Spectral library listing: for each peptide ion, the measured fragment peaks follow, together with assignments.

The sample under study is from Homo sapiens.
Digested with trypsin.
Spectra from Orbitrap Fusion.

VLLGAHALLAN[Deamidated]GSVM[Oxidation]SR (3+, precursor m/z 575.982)
110.0715	14	H immonium
120.0808	27	?
129.1024	32	?
130.0870	9	?
136.0758	28	?
147.1129	13	?
171.1128	14	?
173.4659	12	?
175.1191	17	y1
185.1653	100	a2
187.1086	9	?
187.1447	9	?
201.1249	8	?
213.1416	8	?
213.1602	98	b2
215.1372	10	?
242.1514	12	internal LGA
299.1731	10	?
312.1687	12	?
341.2181	9	?
348.6935	9	?
349.1952	16	?
355.0721	17	?
384.2111	8	?
384.2619	8	?
409.1905	8	y3
412.7275	10	?
450.2463	16	?
455.7724	9	?
469.2643	62	?
481.4442	8	?
481.5442	10	?
481.6202	12	?
518.8049	9	?
526.2770	32	?
558.2012	9	?
563.3360	12	?
566.8328	9	?
636.8293	7	y12^2
639.3560	13	?
650.3342	9	?
651.3252	11	?
652.3113	9	y6
655.3434	9	?
662.3925	16	b7
678.3629	7	?
686.3652	15	?
696.3843	43	?
703.3510	12	?
708.4026	9	?
725.9045	10	?
742.9000	11	?
757.4060	10	y15^2
758.3989	11	?
767.3458	27	y7
774.3771	12	y8-CH4SO
780.4495	10	?
824.4424	92	?
836.4557	11	?
838.3741	19	y8
893.5361	8	?
937.5241	71	?
1543.5956	8	?
1664.5026	8	?
Assignment confidence: confident

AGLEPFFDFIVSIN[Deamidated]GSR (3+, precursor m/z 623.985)
119.3180	6	?
119.4379	4	?
120.0809	41	F immonium
140.7310	5	?
143.1177	6	?
171.1490	16	?
173.1283	12	internal SI-CO
173.5061	19	?
175.1193	9	y1
187.1456	8	?
197.1285	6	?
199.1802	11	?
201.1230	7	internal SI
217.1345	12	internal PF-CO
239.0958	8	?
242.1506	11	b3
245.1300	15	internal PF
277.2188	7	?
290.2110	11	?
290.6876	7	?
292.2280	9	?
294.2446	9	?
298.2139	9	?
300.1567	7	internal GLE
313.2489	10	?
319.1741	60	y3
355.2643	16	?
366.2771	27	?
371.1959	12	b4
392.1980	9	internal PFF
417.1794	7	y4-NH3
434.2022	100	y4
484.1194	7	?
484.2279	8	?
484.3350	12	?
484.4140	12	?
496.3808	17	?
507.2255	45	internal PFFD
508.1623	10	?
508.2359	10	?
547.2867	40	y5
592.8896	7	?
605.4991	17	?
606.2817	44	?
606.3911	11	?
606.5047	22	?
616.3253	8	?
619.2675	8	?
634.3199	99	y6
654.2893	12	?
717.3628	9	?
723.9227	8	?
733.3881	70	y7
767.3758	10	internal PFFDFI
773.4180	10	?
846.4924	8	?
877.4071	19	b8
1024.4849	27	b9
1119.1589	8	?
1138.5592	10	?
1255.6456	9	y11
Assignment confidence: confident